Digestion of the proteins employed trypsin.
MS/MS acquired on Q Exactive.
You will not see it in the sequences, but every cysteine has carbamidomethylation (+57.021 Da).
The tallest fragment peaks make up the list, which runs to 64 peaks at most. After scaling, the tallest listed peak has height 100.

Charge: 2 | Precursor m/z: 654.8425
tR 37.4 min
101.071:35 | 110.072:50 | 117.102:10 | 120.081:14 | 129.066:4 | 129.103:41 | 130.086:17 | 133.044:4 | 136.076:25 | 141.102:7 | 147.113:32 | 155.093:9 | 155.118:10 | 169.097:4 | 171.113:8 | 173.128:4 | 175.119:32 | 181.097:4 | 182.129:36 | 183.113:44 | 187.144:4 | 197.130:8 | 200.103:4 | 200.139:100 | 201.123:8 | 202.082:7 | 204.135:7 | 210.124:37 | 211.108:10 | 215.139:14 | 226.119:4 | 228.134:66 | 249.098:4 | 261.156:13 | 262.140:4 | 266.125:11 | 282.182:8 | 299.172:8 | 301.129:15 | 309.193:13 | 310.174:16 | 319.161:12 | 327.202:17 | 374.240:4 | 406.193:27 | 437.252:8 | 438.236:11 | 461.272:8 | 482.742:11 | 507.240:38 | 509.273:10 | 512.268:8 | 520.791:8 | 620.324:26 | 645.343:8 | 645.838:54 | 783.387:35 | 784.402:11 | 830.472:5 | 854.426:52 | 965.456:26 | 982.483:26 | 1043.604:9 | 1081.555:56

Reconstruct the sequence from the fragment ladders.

The precursor's neutral mass is 1307.670 Da, given m/z 654.8425 and charge 2+.

y ladder from the C-terminus, baseline water + proton = 19.018:
y1 147.113: +128.095 = K
y2 262.140: +115.027 = D
y3 319.161: +57.021 = G
y4 406.193: +87.032 = S
y5 507.240: +101.047 = T
y6 620.324: +113.084 = L/I
y7 783.387: +163.063 = Y
y8 854.426: +71.039 = A
y9 982.483: +128.057 = Q
y10 1081.555: +99.072 = V
Delta mass, final y ion to intact peptide (MH+): 227.12 = maybe A + R, or L/I + N, or Q + V; order not shown

We read the b series from the N-terminus, starting from a proton (1.007):
b2 228.134: +227.127 = maybe A + R, or L/I + N, or Q + V; order not shown
b3 327.202: +99.068 = V

Together the steps give [227.127]VQAYLTSGDK, with each open stretch written as its mass. I and L are not distinguished.

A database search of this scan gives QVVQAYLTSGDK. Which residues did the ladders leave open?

QV accounts for the 227.127 gap (calc. 227.127).
Its calculated mass is 1307.672 Da, and the precursor gives 1307.670.

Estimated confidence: very strong, 99%
Annotation: 147.113 y1+, 262.140 y2+, 319.161 y3+, 406.193 y4+, 507.240 y5+, 620.324 y6+, 783.387 y7+, 854.426 y8+, 982.483 y9+, 1081.555 y10+, 228.134 b2+, 327.202 b3+, 129.103 y1-H2O+, 130.086 y1-NH3+, 965.456 y9-NH3+, 482.742 y9-H2O++, 210.124 b2-H2O+, 211.108 b2-NH3+, 309.193 b3-H2O+, 310.174 b3-NH3+, 437.252 b4-H2O+, 438.236 b4-NH3+, 509.273 b5-NH3+, 101.071 a1+, 200.139 a2+, 645.838 precursor-H2O++, 187.144 int LT-CO, 197.130 int LT-H2O, 200.103 int QA, 215.139 int LT, 299.172 int VQA, 136.076 Y immonium